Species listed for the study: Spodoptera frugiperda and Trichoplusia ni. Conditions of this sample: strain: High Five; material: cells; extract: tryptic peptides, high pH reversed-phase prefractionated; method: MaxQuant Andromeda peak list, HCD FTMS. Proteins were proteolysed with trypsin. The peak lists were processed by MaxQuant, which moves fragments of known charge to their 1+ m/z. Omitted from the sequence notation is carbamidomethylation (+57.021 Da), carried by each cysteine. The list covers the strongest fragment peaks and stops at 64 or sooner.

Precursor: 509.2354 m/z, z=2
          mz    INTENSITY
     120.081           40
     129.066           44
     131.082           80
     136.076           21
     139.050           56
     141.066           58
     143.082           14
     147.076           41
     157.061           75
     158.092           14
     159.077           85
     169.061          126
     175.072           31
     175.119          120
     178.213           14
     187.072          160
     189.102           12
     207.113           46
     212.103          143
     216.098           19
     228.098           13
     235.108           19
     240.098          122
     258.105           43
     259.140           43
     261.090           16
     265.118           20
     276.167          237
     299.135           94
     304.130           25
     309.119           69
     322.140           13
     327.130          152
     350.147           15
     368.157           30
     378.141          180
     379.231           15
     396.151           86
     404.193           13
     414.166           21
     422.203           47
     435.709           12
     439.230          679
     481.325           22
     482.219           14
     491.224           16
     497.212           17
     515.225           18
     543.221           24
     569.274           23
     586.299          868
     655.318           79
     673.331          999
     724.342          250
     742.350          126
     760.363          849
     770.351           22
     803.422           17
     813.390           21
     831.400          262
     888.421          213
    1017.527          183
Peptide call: EGASSFYTR
Estimated probability: 0.99
Mods: none
Elemental formula: C44H64N12O16
Theoretical neutral mass: 1016.4563 Da
Intensity explained: 79%
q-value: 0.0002
Organism: Trichoplusia ni
Neutral mass: 1016.456 Da
Stretches of unproven order: none
Peaks accounted for: {"120.081": "imm F", "129.066": "GA internal", "136.076": "imm Y", "147.076": "SS-CO internal", "157.061": "SS-H2O internal", "158.092": "y1-NH3", "159.077": "a2", "169.061": "b2-H2O", "175.072": "SS internal", "175.119": "y1", "187.072": "b2", "207.113": "SF-CO internal", "216.098": "GAS internal", "235.108": "SF internal", "240.098": "b3-H2O", "258.105": "b3", "259.140": "y2-NH3", "265.118": "YT internal", "276.167": "y2", "304.130": "SSF-H2O internal", "322.140": "SSF internal", "327.130": "b4-H2O", "414.166": "b5-H2O", "422.203": "y3-NH3", "435.709": "y8-H2O++", "439.230": "y3", "569.274": "y4-NH3", "586.299": "y4", "655.318": "y5-H2O", "673.331": "y5", "742.350": "y6-H2O", "760.363": "y6", "813.390": "y7-H2O", "831.400": "y7", "888.421": "y8"}